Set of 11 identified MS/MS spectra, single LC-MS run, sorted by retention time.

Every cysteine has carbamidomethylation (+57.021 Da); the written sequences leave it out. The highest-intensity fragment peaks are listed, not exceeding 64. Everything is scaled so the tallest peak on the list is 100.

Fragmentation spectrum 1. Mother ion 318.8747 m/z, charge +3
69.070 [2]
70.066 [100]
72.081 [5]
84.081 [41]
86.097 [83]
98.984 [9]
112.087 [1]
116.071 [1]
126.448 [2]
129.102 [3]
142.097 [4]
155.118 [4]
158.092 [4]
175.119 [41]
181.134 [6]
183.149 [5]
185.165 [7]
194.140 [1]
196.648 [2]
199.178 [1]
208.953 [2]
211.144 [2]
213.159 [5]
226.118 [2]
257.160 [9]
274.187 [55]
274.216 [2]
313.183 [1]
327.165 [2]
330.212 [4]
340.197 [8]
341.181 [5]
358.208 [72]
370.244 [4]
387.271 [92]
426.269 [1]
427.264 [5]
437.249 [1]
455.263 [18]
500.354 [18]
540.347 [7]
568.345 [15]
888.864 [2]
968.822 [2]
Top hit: KTGAPLIVR
How sure: very strong, 99%
Chemical formula: C43H79N13O11
Calculated mass: 953.6022 Da
Intensity explained: 93%
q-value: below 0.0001
Peak assignments: 70.066: Imm-P, 387.271: y3, 86.097: Imm-L/I, 358.208: b4, 274.187: y2, 84.081: Imm-K-NH3, 175.119: y1, 500.354: y4, 455.263: b5, 568.345: b6, 257.160: y2-NH3, 340.197: b4-H2O, 185.165: internal IV-CO, 540.347: a6, 213.159: internal IV, 72.081: Imm-V, 183.149: internal PL-CO, 427.264: a5, 341.181: b4-NH3, 158.092: y1-NH3, 330.212: a4, 370.244: y3-NH3, 327.165: internal TGAP, 211.144: internal PL, 226.118: internal GAP, 194.140: y3^2, 437.249: b5-H2O, 112.087: Imm-R-NH3

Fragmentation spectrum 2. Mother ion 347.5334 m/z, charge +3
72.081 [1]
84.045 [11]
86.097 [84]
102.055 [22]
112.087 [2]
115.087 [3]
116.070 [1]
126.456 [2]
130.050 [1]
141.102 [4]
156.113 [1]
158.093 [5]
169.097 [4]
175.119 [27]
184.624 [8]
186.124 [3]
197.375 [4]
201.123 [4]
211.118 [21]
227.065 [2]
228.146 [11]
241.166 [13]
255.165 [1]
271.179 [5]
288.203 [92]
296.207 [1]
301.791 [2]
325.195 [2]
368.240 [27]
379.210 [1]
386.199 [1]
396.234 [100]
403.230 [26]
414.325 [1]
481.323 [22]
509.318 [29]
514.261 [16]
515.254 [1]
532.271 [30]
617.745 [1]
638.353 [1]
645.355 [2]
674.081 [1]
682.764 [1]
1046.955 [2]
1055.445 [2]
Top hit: TLFLYDLR
How sure: strong, 85%
Chemical formula: C50H77N11O13
Calculated mass: 1039.5702 Da
Intensity explained: 40%
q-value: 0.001
Peak assignments: 288.203: y2, 86.097: Imm-L/I, 175.119: y1, 403.230: y3, 158.093: y1-NH3, 271.179: y2-NH3, 112.087: Imm-R-NH3, 638.353: b5, 386.199: y3-NH3

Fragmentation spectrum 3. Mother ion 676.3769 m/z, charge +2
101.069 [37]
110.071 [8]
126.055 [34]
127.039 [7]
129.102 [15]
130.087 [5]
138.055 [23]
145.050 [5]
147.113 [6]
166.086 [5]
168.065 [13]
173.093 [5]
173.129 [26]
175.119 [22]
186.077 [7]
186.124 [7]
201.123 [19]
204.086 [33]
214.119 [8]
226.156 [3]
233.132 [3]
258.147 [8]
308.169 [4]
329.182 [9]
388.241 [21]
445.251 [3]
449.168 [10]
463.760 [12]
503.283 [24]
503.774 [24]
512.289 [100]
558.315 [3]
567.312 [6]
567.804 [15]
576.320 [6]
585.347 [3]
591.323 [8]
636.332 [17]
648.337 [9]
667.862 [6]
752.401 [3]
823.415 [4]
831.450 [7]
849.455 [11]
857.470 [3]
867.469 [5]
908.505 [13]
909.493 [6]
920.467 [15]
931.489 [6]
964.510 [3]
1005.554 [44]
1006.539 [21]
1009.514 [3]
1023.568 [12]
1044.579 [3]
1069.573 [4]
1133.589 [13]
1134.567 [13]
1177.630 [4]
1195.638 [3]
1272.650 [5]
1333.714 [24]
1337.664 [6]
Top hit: SLQPPLVNDGRR
How sure: strong, 90%
Chemical formula: C57H98N20O18
Calculated mass: 1350.7368 Da
Intensity explained: 52%
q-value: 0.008
Peak assignments: 512.289: y9^2, 1005.554: y9-H2O, 173.129: a2, 503.774: y9-NH3^2, 503.283: y9-H2O^2, 175.119: y1, 1006.539: y9-NH3, 388.241: y3, 201.123: b2, 636.332: internal PPLVND, 567.804: y10-NH3^2, 908.505: y8-H2O, 1023.568: y9, 463.760: y8^2, 329.182: b3, 214.119: internal VN, 186.124: internal VN-CO, 576.320: y10^2, 567.312: y10-H2O^2, 667.862: precursor-NH3^2, 909.493: y8-NH3, 1177.630: b11, 964.510: b9

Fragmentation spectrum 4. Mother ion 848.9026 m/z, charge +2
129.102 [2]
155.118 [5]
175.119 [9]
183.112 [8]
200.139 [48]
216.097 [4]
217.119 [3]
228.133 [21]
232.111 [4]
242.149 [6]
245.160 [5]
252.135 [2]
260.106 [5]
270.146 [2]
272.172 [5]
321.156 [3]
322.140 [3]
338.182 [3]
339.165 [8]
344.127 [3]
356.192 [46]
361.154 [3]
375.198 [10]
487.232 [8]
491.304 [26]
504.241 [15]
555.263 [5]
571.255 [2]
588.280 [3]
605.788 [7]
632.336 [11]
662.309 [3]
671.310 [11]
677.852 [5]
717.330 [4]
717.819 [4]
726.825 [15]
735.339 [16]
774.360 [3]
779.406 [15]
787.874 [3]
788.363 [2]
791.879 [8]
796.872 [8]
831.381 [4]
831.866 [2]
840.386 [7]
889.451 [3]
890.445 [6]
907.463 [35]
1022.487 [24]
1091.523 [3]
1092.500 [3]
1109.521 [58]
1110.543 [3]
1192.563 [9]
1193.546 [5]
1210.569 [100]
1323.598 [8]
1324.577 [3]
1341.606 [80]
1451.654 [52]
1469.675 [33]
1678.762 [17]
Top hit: NLQMTSDQFKEEAR
How sure: very strong, 99%
Chemical formula: C70H113N21O26S
Calculated mass: 1695.7886 Da
Intensity explained: 84%
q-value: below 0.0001
Peak assignments: 1210.569: y10, 1341.606: y11, 1109.521: y9, 1451.654: b12, 200.139: a2, 356.192: b3, 907.463: y7, 1469.675: y12, 1022.487: y8, 228.133: b2, 735.339: y12^2, 504.241: y4, 779.406: y6, 726.825: y12-NH3^2, 632.336: y5, 671.310: y11^2, 375.198: y3, 1192.563: y10-H2O, 175.119: y1, 487.232: b4, 1323.598: y11-H2O, 791.879: y13^2, 339.165: b3-NH3, 605.788: y10^2, 840.386: precursor-NH3^2, 242.149: internal LQ, 260.106: internal QM, 555.263: y9^2, 717.819: b12-NH3^2, 232.111: internal QM-CO, 1324.577: y11-NH3, 338.182: b3-H2O, 1092.500: y9-NH3, 889.451: y7-H2O, 361.154: internal QMT, 588.280: b5, 662.309: y11-H2O^2, 571.255: b5-NH3

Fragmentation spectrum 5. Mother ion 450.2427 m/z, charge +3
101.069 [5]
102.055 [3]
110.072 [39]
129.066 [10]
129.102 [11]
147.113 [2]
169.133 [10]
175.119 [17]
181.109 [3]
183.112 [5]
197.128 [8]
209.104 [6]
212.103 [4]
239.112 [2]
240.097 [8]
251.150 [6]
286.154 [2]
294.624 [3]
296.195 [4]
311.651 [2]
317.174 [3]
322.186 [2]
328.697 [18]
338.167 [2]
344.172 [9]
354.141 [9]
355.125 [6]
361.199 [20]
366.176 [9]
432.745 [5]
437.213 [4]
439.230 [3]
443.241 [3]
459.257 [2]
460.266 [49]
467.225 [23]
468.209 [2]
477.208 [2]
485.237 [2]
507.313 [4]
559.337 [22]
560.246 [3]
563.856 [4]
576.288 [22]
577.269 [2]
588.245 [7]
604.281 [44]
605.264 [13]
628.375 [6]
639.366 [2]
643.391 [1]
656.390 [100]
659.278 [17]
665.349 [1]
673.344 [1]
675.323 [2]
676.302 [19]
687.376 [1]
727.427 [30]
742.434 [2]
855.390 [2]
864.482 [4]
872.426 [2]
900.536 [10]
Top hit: QQDLHAPVVWR
How sure: very strong, 99%
Chemical formula: C61H93N19O16
Calculated mass: 1347.7048 Da
Intensity explained: 79%
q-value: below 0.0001
Peak assignments: 656.390: y5, 460.266: y3, 604.281: b5-H2O, 110.072: Imm-H, 727.427: y6, 467.225: b4-H2O, 559.337: y4, 361.199: y2, 676.302: b6-NH3, 328.697: y5^2, 175.119: y1, 605.264: b5-NH3, 169.133: internal PV-CO, 366.176: internal DLH, 344.172: y2-NH3, 354.141: b3-H2O, 197.128: internal PV, 240.097: b2-NH3, 209.104: internal HA, 355.125: b3-NH3, 251.150: internal LH, 432.745: y7^2, 101.069: a1, 296.195: internal PVV, 437.213: internal DLHA, 864.482: y7, 181.109: internal HA-CO, 443.241: y3-NH3, 675.323: b6-H2O, 639.366: y5-NH3, 338.167: b6-H2O^2, 311.651: b5^2, 322.186: internal LHA, 286.154: internal VW, 872.426: b8-NH3, 468.209: b4-NH3, 239.112: b2-H2O, 485.237: b4

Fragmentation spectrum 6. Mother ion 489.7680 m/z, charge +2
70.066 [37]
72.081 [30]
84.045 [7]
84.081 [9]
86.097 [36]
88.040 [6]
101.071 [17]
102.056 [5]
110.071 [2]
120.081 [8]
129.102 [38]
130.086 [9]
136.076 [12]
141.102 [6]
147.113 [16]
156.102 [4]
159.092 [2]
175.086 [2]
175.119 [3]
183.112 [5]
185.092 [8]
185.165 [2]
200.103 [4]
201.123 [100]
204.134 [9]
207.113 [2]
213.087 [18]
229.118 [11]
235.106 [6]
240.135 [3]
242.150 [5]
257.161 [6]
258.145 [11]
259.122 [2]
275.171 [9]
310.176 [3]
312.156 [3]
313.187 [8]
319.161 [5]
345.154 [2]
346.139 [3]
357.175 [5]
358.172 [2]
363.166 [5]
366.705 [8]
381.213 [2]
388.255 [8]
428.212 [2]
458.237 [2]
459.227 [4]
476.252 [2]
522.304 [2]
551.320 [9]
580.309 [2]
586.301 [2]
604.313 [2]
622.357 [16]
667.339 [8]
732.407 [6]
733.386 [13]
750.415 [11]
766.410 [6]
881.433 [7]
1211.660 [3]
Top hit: DIQAYLQK
How sure: very strong, 99%
Chemical formula: C44H71N11O14
Calculated mass: 977.5182 Da
Intensity explained: 64%
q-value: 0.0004
Peak assignments: 201.123: a2, 129.102: y1-H2O, 86.097: Imm-L/I, 101.071: Imm-Q, 147.113: y1, 622.357: y5, 733.386: y6-NH3, 136.076: Imm-Y, 258.145: y2-NH3, 229.118: b2, 750.415: y6, 551.320: y4, 130.086: y1-NH3, 84.081: Imm-K-NH3, 275.171: y2, 388.255: y3, 313.187: internal IQA, 84.045: Imm-Q-NH3, 88.040: a1, 235.106: internal AY, 257.161: y2-H2O, 363.166: internal QAY, 242.150: internal IQ, 357.175: b3, 200.103: internal QA, 428.212: b4, 476.252: internal IQAY, 207.113: internal AY-CO

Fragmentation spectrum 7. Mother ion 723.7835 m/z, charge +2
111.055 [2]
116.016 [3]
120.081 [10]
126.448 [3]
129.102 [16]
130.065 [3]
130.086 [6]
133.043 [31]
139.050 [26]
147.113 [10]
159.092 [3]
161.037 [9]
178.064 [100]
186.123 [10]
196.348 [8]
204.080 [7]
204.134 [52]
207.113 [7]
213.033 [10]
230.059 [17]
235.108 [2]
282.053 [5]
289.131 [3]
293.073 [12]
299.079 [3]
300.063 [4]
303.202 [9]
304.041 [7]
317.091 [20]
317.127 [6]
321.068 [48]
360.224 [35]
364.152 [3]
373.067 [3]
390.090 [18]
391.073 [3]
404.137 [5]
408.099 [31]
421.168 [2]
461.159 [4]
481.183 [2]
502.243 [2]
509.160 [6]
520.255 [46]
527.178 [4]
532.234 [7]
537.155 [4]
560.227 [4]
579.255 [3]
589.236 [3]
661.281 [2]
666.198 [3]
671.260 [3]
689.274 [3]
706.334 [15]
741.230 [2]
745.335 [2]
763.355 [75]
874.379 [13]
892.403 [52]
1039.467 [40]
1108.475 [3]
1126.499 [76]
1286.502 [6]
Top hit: CCSFEGWCGVGK
How sure: very strong, 99%
Chemical formula: C60H87N17O19S3
Calculated mass: 1445.5526 Da
Intensity explained: 69%
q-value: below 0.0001
Peak assignments: 1126.499: y10, 763.355: y7, 204.134: y2, 892.403: y8, 321.068: b2, 520.255: y5, 1039.467: y9, 360.224: y4, 133.043: a1, 408.099: b3, 390.090: b3-H2O, 129.102: y1-H2O, 706.334: y6, 874.379: y8-H2O, 293.073: a2, 147.113: y1, 120.081: Imm-F, 186.123: y2-H2O, 303.202: y3, 207.113: internal SF-CO, 317.127: internal CGV, 130.086: y1-NH3, 404.137: internal GWC, 537.155: b4-H2O, 461.159: internal GWCG, 159.092: Imm-W, 364.152: internal SFE, 666.198: b5-H2O, 741.230: b6, 421.168: internal SFEG, 235.108: internal SF

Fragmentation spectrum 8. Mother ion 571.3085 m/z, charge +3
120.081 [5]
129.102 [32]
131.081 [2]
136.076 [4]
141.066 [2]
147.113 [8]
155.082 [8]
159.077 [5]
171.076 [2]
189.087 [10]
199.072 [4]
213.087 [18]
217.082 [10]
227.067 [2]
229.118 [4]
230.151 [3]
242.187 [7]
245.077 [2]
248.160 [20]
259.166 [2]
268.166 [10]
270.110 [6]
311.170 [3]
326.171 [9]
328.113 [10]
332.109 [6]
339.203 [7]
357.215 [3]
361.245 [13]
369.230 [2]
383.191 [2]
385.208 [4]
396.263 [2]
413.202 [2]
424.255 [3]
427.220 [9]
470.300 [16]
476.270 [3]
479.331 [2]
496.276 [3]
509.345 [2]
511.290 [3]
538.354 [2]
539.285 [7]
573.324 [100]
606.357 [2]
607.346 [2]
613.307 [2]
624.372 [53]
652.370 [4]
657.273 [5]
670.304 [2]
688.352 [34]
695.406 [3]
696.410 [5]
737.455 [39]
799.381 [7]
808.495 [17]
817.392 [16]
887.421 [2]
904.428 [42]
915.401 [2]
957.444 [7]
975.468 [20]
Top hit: LKLDPGLASEDPDITK
How sure: very strong, 98%
Chemical formula: C75H126N18O27
Calculated mass: 1710.9040 Da
Intensity explained: 89%
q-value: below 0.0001
Peak assignments: 573.324: y5, 624.372: b6, 904.428: y8, 737.455: b7, 688.352: y6, 129.102: y1-H2O, 248.160: y2, 975.468: y9, 213.087: internal DP, 808.495: b8, 817.392: y7, 470.300: b4, 361.245: y3, 217.082: internal SE, 189.087: internal SE-CO, 328.113: internal DPD, 268.166: internal PGL, 427.220: internal PDIT, 326.171: internal LDP, 147.113: y1, 155.082: internal PG, 339.203: internal PGLA, 799.381: y7-H2O, 957.444: y9-H2O, 242.187: b2, 332.109: internal SED, 270.110: internal DPG, 159.077: internal AS, 229.118: internal LD, 199.072: internal SE-H2O, 476.270: y4, 230.151: y2-H2O, 357.215: internal KLD, 606.357: b6-H2O, 245.077: internal ED, 131.081: internal AS-CO, 141.066: internal AS-H2O, 383.191: internal LDPG, 613.307: y12-NH3^2, 369.230: b7^2, 227.067: internal ED-H2O, 607.346: b6-NH3

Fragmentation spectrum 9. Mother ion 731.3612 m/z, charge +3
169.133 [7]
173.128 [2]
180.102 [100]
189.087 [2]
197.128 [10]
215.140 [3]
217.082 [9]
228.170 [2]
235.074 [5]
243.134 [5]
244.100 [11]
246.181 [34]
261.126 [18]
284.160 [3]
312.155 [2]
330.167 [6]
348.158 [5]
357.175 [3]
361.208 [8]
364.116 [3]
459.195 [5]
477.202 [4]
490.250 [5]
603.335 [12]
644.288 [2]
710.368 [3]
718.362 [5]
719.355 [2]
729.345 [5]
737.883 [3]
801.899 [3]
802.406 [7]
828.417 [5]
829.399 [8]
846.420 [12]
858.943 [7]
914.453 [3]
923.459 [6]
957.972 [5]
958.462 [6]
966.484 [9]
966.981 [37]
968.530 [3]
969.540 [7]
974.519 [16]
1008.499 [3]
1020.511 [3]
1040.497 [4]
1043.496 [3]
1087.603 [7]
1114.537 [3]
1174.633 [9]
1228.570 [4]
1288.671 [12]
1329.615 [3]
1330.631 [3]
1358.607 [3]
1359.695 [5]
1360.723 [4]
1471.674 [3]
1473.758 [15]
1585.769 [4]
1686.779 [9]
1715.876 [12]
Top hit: LM[Oxidation]SELENANSLKQDLEDVK
How sure: very strong, 99%
Chemical formula: C91H154N24O36S
Calculated mass: 2191.0678 Da
Intensity explained: 53%
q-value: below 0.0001
Peak assignments: 246.181: y2, 261.126: b2, 974.519: y8, 1473.758: y13, 603.335: y5, 1715.876: y15, 1288.671: y11, 846.420: y7, 197.128: b2-CH4SO, 217.082: internal SE, 966.484: y17^2, 1174.633: y10, 361.208: y3, 829.399: y7-NH3, 1087.603: y9, 330.167: internal SEL, 718.362: y6, 729.345: b13-NH3^2, 235.074: internal M[Oxidation]S, 243.134: internal EL, 957.972: y17-NH3^2, 459.195: b4-H2O, 348.158: b3, 1359.695: y12, 490.250: y4, 828.417: y7-H2O, 1585.769: y14-NH3, 477.202: b4, 284.160: b3-CH4SO, 215.140: internal EL-CO, 364.116: internal M[Oxidation]SE, 801.899: y14^2, 357.175: internal LEN, 914.453: y16-NH3^2, 228.170: y2-H2O, 312.155: internal SEL-H2O, 189.087: internal SE-CO

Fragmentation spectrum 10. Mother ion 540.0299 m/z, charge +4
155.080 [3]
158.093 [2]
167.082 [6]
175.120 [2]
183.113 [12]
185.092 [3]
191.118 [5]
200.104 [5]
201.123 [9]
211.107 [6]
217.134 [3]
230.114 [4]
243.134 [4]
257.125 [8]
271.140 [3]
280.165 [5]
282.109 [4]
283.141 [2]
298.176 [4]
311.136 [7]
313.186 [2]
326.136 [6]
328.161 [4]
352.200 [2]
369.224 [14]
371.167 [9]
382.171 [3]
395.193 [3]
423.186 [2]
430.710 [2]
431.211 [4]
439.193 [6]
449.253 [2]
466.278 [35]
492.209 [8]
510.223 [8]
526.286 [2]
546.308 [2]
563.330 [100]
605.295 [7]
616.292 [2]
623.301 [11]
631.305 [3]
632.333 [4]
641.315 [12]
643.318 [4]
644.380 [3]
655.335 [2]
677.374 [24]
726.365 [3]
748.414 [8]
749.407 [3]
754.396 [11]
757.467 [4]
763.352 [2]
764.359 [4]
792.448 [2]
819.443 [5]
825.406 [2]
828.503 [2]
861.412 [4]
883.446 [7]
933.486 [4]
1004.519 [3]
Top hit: EVDPSLLEAQAANAANPPPPR
How sure: very strong, 99%
Chemical formula: C93H149N27O32
Calculated mass: 2156.0862 Da
Intensity explained: 73%
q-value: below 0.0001
Peak assignments: 563.330: y5, 466.278: y4, 677.374: y6, 369.224: y3, 641.315: b6, 623.301: b6-H2O, 754.396: b7, 371.167: internal NAAN, 201.123: a2, 748.414: y7, 510.223: b5-H2O, 257.125: internal AAN, 883.446: b8, 211.107: b2-H2O, 326.136: b3-H2O, 167.082: internal PS-H2O, 200.104: internal AQ, 280.165: internal PSL-H2O, 819.443: y8, 933.486: y9, 298.176: internal PSL, 243.134: internal LE, 328.161: internal AANA, 185.092: internal PS, 271.140: internal AQA, 1004.519: y10, 283.141: internal ANP, 546.308: y5-NH3, 158.093: y1-NH3, 449.253: y4-NH3, 352.200: y3-NH3, 423.186: b4-H2O, 175.120: y1

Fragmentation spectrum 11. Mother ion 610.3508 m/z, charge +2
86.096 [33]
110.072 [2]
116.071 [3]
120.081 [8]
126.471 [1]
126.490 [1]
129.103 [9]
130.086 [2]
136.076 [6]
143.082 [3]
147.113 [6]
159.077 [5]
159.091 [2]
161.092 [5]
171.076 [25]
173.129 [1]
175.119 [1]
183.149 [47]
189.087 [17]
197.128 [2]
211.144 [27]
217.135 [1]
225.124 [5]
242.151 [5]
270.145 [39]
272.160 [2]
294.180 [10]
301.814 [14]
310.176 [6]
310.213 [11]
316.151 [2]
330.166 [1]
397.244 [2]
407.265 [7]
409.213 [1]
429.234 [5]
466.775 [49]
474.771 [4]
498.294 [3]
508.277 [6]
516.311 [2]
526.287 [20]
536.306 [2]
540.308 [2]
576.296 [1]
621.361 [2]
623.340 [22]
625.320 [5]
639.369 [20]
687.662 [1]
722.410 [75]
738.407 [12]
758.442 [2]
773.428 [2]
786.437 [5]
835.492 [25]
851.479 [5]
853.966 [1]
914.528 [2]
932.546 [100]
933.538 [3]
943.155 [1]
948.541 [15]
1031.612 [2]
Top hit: TGLPILSLDYK
How sure: strong, 90%
Chemical formula: C57H94N12O17
Calculated mass: 1218.6860 Da
Intensity explained: 15%
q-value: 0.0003
Peak assignments: 86.096: Imm-L/I, 948.541: y8, 738.407: y6, 129.103: y1-H2O, 310.176: y2, 136.076: Imm-Y, 147.113: y1, 851.479: y7, 625.320: y5, 159.077: b2, 474.771: y8^2, 272.160: b3, 130.086: y1-NH3

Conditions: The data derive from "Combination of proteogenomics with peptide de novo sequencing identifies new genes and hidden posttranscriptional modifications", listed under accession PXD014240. organism=Sordaria macrospora. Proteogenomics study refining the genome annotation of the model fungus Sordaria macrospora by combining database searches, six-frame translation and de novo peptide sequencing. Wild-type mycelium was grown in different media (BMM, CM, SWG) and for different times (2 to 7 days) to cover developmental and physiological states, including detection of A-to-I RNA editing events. Sample conditions: strain: R19027 (wild type); genotype: wild type; genome: PRJNA391581; material: mycelium; time: 7 days; medium: BMM liquid medium; method: trypsin digestion, pH 8. Proteolytic enzyme: trypsin.